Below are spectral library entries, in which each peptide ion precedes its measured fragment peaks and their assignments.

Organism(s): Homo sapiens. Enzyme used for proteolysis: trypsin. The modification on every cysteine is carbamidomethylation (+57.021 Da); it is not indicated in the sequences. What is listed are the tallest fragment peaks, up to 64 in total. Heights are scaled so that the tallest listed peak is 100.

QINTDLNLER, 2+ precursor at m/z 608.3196
214.15/13 a2
224.14/4 b2-H2O
225.12/6 b2-NH3
228.13/3
285.11/3
304.16/7 y2
313.11/4
338.18/7 b3-H2O
339.16/18 b3-NH3
356.19/5 b3
417.25/24 y3
422.20/18
430.73/3 y7++
440.21/5 b4-NH3
444.21/5 internal INTD
455.73/4
456.24/9
456.73/3
466.23/4
478.75/4 y8-H2O++
479.24/22 y8-NH3++
514.26/8 y4-NH3
531.29/62 y4
532.28/10
532.30/6
537.23/11
538.22/7
542.27/8
554.25/4 b5-H2O
554.26/3
555.24/8 b5-NH3
555.26/3
560.29/3
568.75/3
569.80/3
582.30/6
590.32/4
590.79/9
590.81/3
591.30/18
599.31/82 prec-H2O++
600.30/10
644.37/65 y5
644.44/3
651.31/4
660.99/4
668.33/4 b6-NH3
670.33/4
759.40/68 y6
781.38/3 b7-H2O
786.38/3
860.45/34 y7
861.41/3
870.44/3
895.47/3
956.49/10 y8-H2O
957.46/21 y8-NH3
958.49/6
974.49/100 y8
984.47/4
985.47/7
986.46/3
1087.57/12 y9
1097.57/3
Estimated probability: 99%